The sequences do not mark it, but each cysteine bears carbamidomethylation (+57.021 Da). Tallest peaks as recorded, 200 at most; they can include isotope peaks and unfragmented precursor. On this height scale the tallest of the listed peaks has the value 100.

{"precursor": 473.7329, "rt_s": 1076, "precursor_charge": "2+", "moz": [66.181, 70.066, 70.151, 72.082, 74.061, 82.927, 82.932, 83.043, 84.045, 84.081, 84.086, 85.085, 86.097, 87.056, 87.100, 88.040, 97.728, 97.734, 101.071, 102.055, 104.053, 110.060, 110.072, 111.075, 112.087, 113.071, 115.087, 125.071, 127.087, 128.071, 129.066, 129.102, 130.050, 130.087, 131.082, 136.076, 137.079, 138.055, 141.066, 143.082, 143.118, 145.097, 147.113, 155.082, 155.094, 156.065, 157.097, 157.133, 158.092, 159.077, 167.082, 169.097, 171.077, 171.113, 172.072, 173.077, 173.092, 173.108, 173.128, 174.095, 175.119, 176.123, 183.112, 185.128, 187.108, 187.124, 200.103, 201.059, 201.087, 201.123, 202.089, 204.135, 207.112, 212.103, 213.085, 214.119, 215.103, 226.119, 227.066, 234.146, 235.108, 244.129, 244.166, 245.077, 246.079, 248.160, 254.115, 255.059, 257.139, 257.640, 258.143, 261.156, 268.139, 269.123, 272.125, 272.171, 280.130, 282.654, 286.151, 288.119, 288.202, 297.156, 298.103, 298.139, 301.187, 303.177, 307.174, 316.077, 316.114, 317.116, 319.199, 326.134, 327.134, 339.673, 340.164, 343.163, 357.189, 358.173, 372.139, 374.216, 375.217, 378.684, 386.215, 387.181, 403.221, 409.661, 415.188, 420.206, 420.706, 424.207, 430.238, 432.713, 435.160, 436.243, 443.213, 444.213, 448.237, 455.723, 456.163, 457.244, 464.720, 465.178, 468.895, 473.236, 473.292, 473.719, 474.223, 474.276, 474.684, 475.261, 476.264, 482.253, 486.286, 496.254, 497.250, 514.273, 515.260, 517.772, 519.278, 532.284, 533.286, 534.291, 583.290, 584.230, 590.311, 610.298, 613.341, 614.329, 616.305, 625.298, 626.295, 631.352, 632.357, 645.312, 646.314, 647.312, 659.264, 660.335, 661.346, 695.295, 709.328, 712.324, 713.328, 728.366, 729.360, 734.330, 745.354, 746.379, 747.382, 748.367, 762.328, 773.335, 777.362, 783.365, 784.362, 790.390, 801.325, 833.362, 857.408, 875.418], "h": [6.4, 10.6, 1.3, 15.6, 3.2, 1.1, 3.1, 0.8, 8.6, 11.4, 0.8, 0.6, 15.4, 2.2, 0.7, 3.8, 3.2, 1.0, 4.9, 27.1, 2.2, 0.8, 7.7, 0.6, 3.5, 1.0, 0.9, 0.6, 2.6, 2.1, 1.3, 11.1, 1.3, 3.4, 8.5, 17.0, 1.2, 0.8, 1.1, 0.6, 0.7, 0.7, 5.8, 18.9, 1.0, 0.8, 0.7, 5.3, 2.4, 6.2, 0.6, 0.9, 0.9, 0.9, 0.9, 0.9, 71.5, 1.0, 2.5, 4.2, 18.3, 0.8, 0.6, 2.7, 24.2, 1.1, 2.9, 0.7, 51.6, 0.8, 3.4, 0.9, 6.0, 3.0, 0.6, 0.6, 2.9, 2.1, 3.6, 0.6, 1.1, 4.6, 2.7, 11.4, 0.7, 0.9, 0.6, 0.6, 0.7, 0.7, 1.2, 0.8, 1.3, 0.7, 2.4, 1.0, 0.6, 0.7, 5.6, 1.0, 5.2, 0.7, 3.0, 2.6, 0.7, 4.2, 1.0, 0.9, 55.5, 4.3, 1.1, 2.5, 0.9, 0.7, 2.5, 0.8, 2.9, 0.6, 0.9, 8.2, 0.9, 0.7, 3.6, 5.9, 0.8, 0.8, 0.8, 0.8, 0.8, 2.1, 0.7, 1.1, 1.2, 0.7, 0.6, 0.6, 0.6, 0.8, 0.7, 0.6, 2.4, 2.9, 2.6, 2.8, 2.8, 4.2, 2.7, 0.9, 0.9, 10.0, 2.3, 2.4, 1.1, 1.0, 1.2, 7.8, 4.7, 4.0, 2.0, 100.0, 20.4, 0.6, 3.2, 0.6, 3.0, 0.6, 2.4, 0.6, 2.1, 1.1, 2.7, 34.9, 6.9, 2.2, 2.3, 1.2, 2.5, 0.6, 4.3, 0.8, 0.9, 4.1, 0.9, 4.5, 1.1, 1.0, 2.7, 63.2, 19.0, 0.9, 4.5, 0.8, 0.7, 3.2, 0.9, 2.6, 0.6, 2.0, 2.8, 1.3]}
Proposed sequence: AEDVGTAQR
Assignment confidence: firm
Lower-ranked matches: -
Formula: C37H63N13O16
Calculated monoisotopic mass: 945.4516 Da
Backbone bonds with an ion: 7 of 8
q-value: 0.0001
Protein match: Caskin-1 (Caskin1, Q6P9K8)
Location: 13-21
Peaks accounted for:
mz,ion
72.082,immonium V
74.061,immonium T
84.045,immonium E-H2O
88.040,immonium D
101.071,immonium Q
102.055,immonium E
112.087,immonium R-NH3
129.102,internal-VG-CO
131.082,internal-GT-CO
141.066,internal-GT-H2O
157.097,internal-VG
158.092,y1-NH3
159.077,internal-GT
173.092,a2
174.095,a2 isotope
175.119,y1
176.123,y1 isotope
187.108,internal-DV-CO
200.103,internal-AQ
201.087,b2
202.089,b2 isotope
215.103,internal-DV
227.066,internal-ED-H2O
245.077,internal-ED
246.079,internal-ED isotope
258.143,internal-VGT
272.125,internal-DVG
286.151,y2-NH3
288.119,a3
298.103,b3-H2O
303.177,y2
307.174,y6-H2O++
316.114,b3
317.116,b3 isotope
357.189,y3-NH3
358.173,internal-GTAQ
374.216,y3
375.217,y3 isotope
514.273,y5-H2O
515.260,y5-NH3
532.284,y5
533.286,y5 isotope
534.291,y5 2nd isotope
613.341,y6-H2O
614.329,y6-NH3
631.352,y6
632.357,y6 isotope
728.366,y7-H2O
729.360,y7-NH3
746.379,y7
747.382,y7 isotope
857.408,y8-H2O
875.418,y8

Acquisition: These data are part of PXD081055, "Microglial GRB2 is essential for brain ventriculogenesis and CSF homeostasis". Derived from Mus musculus. Protease: trypsin. Recorded with HCD fragmentation (instrument: Q Exactive Plus).